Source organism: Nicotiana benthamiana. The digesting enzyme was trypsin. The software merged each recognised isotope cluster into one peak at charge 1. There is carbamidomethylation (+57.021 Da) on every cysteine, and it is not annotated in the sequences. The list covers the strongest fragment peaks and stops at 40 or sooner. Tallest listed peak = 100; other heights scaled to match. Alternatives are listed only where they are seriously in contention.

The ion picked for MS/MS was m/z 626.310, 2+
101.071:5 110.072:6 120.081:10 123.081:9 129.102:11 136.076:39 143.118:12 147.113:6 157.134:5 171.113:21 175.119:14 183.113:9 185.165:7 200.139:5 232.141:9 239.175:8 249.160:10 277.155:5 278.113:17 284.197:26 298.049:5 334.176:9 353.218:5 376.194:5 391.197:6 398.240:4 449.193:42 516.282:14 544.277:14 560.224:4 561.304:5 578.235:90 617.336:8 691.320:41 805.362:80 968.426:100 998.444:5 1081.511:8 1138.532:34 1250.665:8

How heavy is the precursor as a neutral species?
1250.605 Da, the result of (m/z minus 1.00728) times 2.

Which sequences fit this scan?
IGIYNIEGCGR
Match probability: 0.99
Other candidates: none in contention

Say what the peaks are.
Imm-Y = 136.076; a2 = 143.118; b2 = 171.113; y1 = 175.119; y2 = 232.141; internal IY-CO = 249.160; internal IY = 277.155; internal YN = 278.113; b3 = 284.197; internal GIY = 334.176; internal IYN = 391.197; y4 = 449.193; b5-NH3 = 544.277; y5-H2O = 560.224; b5 = 561.304; y5 = 578.235; y6 = 691.320; y7 = 805.362; y8 = 968.426; y9 = 1081.511; y10 = 1138.532

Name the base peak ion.
Peak m/z 968.426 -> y8: the last 8 residues (YNIEGCGR), charge 1+.

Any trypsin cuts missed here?
Count: 0.

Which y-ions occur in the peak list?
y1, y2, y4, y5, y6, y7, y8, y9 and y10.